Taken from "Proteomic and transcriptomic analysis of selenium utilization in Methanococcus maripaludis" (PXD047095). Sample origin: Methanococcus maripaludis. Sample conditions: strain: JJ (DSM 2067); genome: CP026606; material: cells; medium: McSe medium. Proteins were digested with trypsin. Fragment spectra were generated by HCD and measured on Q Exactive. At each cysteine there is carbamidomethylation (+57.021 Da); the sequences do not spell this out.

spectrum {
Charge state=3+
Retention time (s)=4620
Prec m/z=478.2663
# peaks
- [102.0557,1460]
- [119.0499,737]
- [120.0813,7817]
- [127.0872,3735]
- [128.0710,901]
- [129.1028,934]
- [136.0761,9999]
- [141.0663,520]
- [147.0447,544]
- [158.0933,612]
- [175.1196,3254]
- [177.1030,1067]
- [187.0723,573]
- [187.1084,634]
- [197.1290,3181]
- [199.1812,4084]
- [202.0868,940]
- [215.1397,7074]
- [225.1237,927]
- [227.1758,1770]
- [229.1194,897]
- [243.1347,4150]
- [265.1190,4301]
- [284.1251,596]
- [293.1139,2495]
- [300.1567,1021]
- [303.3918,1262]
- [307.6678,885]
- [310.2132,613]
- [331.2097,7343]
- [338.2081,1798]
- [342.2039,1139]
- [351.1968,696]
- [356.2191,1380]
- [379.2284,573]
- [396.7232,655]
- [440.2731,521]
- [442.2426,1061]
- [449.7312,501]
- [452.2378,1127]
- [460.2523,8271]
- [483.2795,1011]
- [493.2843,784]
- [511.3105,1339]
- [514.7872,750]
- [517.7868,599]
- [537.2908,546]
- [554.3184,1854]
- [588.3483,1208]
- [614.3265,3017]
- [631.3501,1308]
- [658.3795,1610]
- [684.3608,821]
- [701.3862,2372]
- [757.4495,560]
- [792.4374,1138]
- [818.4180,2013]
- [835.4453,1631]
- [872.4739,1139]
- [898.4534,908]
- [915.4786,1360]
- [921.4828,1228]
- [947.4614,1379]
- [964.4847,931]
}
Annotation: 102.0557 a_1 | 120.0813 F immonium | 158.0933 y_1-NH3 | 175.1196 y_1 | 187.0723 internal EG | 199.1812 internal LI-CO | 215.1397 a_2 | 225.1237 b_2-H2O | 227.1758 internal LI | 243.1347 b_2 | 300.1567 internal IEG | 307.6678 y_5-NH3++ | 331.2097 y_3 | 338.2081 b_3-H2O | 356.2191 b_3 | 442.2426 y_4-H2O | 460.2523 y_4 | 614.3265 y_5-NH3 | 631.3501 y_5 | 818.4180 y_7-NH3 | 835.4453 y_7 | 947.4614 y_8-NH3 | 964.4847 y_8
Proposed peptide: ELIIEGFK(+43.01)EGVR - 0.90
Mods: carbamylation on K8; Precursor mass error: +3.4 ppm; Cleavages seen: 8 of 11; Taxon: Methanococcus maripaludis; Precursor neutral mass: 1431.777 Da